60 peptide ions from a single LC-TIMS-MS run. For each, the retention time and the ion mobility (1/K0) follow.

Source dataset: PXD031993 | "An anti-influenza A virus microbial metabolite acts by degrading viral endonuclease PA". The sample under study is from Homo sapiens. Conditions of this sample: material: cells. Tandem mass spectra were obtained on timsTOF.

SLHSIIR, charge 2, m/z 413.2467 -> 1/K0 0.787, RT 14.3 min
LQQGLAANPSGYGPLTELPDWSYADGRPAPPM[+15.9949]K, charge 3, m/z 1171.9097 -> 1/K0 1.103, RT 68.6 min
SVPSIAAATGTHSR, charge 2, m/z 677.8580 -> 1/K0 1.038, RT 18.8 min
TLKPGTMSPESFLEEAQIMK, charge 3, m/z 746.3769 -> 1/K0 0.922, RT 71.7 min
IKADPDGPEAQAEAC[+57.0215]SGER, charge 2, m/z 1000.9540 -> 1/K0 1.149, RT 14.1 min
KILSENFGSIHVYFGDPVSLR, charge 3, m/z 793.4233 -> 1/K0 0.964, RT 66.8 min
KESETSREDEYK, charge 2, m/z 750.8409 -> 1/K0 0.977, RT 6.6 min
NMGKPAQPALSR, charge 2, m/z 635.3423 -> 1/K0 0.988, RT 10.8 min
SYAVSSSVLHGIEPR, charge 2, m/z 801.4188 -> 1/K0 1.147, RT 41.0 min
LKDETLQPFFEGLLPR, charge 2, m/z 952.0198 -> 1/K0 1.180, RT 78.4 min
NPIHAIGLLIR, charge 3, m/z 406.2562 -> 1/K0 0.811, RT 53.6 min
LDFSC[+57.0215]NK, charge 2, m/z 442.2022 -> 1/K0 0.789, RT 16.9 min
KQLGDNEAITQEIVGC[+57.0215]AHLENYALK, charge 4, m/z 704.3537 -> 1/K0 0.970, RT 58.3 min
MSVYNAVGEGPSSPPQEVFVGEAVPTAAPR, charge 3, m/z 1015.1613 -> 1/K0 1.212, RT 65.9 min
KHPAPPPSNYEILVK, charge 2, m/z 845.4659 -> 1/K0 1.123, RT 26.7 min
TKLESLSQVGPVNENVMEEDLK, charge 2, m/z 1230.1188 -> 1/K0 1.301, RT 53.2 min
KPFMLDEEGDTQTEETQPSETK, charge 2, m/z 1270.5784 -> 1/K0 1.312, RT 30.2 min
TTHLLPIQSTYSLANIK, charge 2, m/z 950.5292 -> 1/K0 1.162, RT 58.1 min
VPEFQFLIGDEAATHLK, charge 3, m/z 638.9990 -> 1/K0 0.905, RT 69.2 min
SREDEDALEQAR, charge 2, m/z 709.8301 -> 1/K0 0.988, RT 10.5 min
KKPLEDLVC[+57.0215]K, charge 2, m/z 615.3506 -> 1/K0 0.928, RT 16.8 min
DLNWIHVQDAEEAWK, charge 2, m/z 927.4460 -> 1/K0 1.159, RT 63.4 min
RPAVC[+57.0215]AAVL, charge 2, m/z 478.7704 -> 1/K0 0.833, RT 31.7 min
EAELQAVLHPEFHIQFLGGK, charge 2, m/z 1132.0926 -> 1/K0 1.329, RT 71.2 min
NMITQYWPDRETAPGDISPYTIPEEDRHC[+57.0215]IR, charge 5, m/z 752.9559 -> 1/K0 0.985, RT 58.0 min
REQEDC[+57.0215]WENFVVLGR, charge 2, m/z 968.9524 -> 1/K0 1.147, RT 60.2 min
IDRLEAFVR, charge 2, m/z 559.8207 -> 1/K0 0.937, RT 34.4 min
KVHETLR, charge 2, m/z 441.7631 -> 1/K0 0.817, RT 6.3 min
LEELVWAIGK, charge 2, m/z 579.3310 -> 1/K0 0.904, RT 63.4 min
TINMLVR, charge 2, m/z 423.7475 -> 1/K0 0.785, RT 33.3 min
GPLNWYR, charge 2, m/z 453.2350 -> 1/K0 0.813, RT 39.3 min
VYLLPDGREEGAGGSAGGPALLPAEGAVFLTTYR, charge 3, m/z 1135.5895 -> 1/K0 1.136, RT 81.3 min
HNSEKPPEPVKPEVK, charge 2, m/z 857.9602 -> 1/K0 1.087, RT 7.8 min
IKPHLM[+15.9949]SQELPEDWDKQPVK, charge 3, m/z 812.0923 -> 1/K0 0.997, RT 30.8 min
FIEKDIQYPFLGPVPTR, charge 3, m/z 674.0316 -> 1/K0 0.865, RT 63.0 min
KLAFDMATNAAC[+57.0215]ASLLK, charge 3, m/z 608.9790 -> 1/K0 0.917, RT 56.7 min
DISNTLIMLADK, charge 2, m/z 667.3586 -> 1/K0 0.966, RT 72.3 min
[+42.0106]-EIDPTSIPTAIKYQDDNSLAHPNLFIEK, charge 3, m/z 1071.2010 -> 1/K0 1.095, RT 71.5 min
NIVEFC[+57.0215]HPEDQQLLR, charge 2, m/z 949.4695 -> 1/K0 1.168, RT 45.3 min
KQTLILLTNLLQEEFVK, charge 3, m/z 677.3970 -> 1/K0 0.927, RT 83.5 min
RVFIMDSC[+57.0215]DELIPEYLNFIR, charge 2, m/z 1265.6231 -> 1/K0 1.340, RT 84.0 min
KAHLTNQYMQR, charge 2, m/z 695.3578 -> 1/K0 0.997, RT 7.8 min
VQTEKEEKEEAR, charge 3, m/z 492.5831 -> 1/K0 0.824, RT 6.2 min
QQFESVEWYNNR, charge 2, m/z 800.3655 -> 1/K0 1.033, RT 41.7 min
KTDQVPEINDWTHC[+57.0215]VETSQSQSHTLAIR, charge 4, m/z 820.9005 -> 1/K0 1.018, RT 47.0 min
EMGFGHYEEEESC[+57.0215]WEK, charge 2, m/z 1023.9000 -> 1/K0 1.171, RT 39.7 min
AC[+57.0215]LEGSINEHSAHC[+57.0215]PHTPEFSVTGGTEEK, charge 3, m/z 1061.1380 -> 1/K0 1.132, RT 29.3 min
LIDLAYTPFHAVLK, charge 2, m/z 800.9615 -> 1/K0 1.126, RT 70.0 min
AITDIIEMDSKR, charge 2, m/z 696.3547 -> 1/K0 0.981, RT 56.4 min
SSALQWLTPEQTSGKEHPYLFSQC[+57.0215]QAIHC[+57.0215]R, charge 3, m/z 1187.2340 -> 1/K0 1.122, RT 54.1 min
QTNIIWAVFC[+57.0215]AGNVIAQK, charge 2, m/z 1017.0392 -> 1/K0 1.206, RT 86.9 min
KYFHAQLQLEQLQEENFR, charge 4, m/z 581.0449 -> 1/K0 0.907, RT 46.7 min
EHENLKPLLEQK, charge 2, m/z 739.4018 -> 1/K0 1.054, RT 18.7 min
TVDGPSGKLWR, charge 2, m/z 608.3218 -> 1/K0 0.935, RT 29.5 min
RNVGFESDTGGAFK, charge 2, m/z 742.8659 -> 1/K0 1.011, RT 23.2 min
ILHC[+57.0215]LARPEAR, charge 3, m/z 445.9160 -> 1/K0 0.802, RT 11.8 min
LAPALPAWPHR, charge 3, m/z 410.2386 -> 1/K0 0.779, RT 46.0 min
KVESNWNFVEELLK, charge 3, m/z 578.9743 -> 1/K0 0.835, RT 77.5 min
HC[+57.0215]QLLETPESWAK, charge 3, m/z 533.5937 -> 1/K0 0.835, RT 40.6 min
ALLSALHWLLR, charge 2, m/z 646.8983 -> 1/K0 1.016, RT 79.7 min